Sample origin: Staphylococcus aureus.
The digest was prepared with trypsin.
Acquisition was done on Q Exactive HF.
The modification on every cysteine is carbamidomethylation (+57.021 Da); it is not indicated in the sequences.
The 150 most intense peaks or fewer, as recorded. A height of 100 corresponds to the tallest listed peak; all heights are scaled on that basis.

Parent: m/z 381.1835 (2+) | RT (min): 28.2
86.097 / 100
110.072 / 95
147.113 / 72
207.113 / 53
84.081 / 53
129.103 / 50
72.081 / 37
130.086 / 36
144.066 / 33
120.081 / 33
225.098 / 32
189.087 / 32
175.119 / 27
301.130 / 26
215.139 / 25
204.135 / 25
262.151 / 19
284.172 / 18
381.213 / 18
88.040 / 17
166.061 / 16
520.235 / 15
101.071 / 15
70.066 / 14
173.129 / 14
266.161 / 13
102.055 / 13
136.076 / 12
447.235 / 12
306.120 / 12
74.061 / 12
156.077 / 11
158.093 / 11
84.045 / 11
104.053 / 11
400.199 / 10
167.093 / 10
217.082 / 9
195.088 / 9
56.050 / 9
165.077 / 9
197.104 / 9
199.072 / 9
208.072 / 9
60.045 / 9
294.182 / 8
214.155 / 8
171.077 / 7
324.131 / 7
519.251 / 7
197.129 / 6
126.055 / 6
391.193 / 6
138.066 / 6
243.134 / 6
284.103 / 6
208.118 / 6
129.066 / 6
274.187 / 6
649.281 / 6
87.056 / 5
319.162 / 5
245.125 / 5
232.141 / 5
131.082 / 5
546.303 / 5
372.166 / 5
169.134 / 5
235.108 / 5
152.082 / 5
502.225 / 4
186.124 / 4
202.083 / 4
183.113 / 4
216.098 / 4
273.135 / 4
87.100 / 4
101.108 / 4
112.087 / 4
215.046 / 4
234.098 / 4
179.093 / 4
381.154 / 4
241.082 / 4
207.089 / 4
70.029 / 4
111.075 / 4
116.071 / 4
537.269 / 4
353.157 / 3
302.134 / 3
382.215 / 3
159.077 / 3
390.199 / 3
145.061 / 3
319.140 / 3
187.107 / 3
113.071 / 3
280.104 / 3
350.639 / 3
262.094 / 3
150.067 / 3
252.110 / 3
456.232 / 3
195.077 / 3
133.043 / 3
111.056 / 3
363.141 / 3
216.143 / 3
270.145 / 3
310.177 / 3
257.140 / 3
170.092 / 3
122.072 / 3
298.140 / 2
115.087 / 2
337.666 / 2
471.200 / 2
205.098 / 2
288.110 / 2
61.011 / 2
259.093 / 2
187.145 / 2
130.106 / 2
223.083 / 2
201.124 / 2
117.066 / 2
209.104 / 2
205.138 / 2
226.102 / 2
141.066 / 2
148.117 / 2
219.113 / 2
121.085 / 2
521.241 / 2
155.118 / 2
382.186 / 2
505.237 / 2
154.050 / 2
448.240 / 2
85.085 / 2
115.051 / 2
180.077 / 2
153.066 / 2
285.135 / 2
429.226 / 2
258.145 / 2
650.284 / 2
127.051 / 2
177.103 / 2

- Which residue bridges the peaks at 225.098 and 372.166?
  They sit 147.068 apart, and that matches phenylalanine (F) (residue mass 147.068).

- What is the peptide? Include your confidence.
  SHFADGK
Confidence: confident
Could also be: nothing close

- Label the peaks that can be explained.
  a1 = 60.045; Imm-K-17 = 84.081; Imm-K-17 isotope = 85.085; Imm-D = 88.040; Imm-K = 101.108; Imm-H = 110.072; Imm-H isotope = 111.075; Imm-F = 120.081; Imm-F isotope = 121.085; y1-18 = 129.103; y1-17 = 130.086; y1-18 isotope = 130.106; y1 = 147.113; y1 isotope = 148.117; y2-18 = 186.124; y2-17 = 187.107; a2 = 197.104; y2 = 204.135; y2 isotope = 205.138; b2-18 = 207.089; b2 = 225.098; b2 isotope = 226.102; y3 = 319.162; y6^2+ = 337.666; b3 = 372.166; y4 = 390.199; int. HFAD = 471.200; y5-17 = 520.235; y5-17 isotope = 521.241; y5 = 537.269